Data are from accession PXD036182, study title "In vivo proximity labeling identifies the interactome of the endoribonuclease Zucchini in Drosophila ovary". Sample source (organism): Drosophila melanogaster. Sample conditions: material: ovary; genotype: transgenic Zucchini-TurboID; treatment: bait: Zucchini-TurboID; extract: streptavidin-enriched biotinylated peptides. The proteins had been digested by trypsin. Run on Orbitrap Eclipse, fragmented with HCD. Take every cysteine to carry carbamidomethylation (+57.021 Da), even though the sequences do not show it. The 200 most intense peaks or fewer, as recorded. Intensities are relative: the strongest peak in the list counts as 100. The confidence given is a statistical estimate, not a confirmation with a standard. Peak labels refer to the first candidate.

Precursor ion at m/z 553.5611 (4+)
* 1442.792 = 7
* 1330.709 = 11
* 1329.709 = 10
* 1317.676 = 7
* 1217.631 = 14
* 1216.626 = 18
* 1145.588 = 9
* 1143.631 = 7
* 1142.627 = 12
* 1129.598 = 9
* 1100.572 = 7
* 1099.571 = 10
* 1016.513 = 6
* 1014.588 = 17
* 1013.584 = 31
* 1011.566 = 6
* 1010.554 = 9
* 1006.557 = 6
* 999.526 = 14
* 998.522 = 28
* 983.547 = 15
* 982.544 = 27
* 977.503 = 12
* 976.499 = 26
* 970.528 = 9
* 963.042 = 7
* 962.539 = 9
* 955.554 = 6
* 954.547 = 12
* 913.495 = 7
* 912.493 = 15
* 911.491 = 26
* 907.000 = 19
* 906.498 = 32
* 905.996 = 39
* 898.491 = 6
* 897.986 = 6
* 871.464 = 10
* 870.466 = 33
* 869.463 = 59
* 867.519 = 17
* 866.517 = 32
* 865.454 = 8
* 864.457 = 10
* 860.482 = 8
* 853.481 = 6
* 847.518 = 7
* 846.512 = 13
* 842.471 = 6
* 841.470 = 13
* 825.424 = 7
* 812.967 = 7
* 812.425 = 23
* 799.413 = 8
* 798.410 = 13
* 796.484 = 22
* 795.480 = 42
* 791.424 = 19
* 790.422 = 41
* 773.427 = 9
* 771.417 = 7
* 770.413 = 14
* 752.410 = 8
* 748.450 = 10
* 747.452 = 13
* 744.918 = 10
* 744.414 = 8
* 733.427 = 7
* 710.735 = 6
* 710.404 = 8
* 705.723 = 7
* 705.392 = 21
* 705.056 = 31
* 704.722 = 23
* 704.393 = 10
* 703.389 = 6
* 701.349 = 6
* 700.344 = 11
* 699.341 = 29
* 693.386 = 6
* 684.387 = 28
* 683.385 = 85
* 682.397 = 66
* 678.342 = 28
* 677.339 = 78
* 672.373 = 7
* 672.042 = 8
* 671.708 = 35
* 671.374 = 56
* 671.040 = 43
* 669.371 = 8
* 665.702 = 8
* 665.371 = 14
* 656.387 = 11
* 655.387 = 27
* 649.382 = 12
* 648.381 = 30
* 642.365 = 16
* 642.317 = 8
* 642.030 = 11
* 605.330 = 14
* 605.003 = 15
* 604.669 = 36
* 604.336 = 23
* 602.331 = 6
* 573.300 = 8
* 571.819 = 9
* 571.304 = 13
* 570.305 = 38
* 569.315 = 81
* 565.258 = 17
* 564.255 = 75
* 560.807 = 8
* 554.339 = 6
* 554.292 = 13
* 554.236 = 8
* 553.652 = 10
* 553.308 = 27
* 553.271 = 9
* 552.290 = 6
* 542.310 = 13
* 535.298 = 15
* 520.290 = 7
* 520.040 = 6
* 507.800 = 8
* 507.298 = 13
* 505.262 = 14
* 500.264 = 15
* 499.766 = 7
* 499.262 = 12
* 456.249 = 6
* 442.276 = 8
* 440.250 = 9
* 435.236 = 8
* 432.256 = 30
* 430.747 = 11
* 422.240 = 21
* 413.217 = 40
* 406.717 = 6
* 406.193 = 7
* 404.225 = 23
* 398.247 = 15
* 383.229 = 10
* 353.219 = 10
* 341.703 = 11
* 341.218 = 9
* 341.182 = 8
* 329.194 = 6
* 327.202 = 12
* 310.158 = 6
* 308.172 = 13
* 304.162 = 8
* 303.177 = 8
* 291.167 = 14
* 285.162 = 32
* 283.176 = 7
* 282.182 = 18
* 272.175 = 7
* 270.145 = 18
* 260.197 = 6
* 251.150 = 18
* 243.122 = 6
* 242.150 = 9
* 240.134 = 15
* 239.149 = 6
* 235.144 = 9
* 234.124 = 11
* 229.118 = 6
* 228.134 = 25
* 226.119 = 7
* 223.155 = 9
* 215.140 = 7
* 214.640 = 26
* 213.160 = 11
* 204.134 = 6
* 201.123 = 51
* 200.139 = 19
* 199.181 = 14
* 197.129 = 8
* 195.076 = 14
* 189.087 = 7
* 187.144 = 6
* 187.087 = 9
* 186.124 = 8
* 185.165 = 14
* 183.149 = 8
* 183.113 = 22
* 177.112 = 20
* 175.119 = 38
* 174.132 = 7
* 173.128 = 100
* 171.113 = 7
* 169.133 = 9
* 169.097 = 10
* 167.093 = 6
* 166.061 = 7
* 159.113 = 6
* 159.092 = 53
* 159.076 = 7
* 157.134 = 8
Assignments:
175.119  y1+
304.162  y2+
432.256  y3+
569.315  y4+
285.162  y4++
682.397  y5+
341.703  y5++
228.134  y5+++
795.480  y6+
398.247  y6++
866.517  y7+
1013.584  y8+
507.298  y8++
1142.627  y9+
571.819  y9++
812.967  y13++
542.310  y13+++
905.996  y15++
604.336  y15+++
962.539  y16++
642.030  y16+++
671.040  y17+++
704.722  y18+++
201.123  b2+
970.528  b9+
535.298  b10++
954.547  b17++
665.371  y5-NH3+
669.371  y11-H2O++
183.113  b2-H2O+
270.145  b3-H2O+
383.229  b4-H2O+
1010.554  b18-NH3++
173.128  a2+
327.202  int LNV
499.262  int DRLN
174.132  a2+ isotope
507.800  y8++ isotope
604.669  y15+++ isotope
605.003  y15+++ 2nd isotope
642.365  y16+++ isotope
671.374  y17+++ isotope
671.708  y17+++ 2nd isotope
672.042  y17+++ 3rd isotope
705.056  y18+++ isotope
705.392  y18+++ 2nd isotope
705.723  y18+++ 3rd isotope
796.484  y6+ isotope
867.519  y7+ isotope
906.498  y15++ isotope
907.000  y15++ 2nd isotope
963.042  y16++ isotope
1014.588  y8+ isotope
1143.631  y9+ isotope
ID: VTSIADRLNVEFALIHKER
Confidence: secure
Chemical formula: C98H163N29O29 | Mass error: -0.8 ppm | Matched intensity: 38% | Bond coverage: 15 of 18 | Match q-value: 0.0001
Another precursor seems to contribute: RVNQAIWLLCTGAR, 3+, precursor 553.30. Ions: y3+ 303.177, y4+ 404.225, y5+ 564.255, y6+ 677.339, y7+ 790.422, y8+ 976.499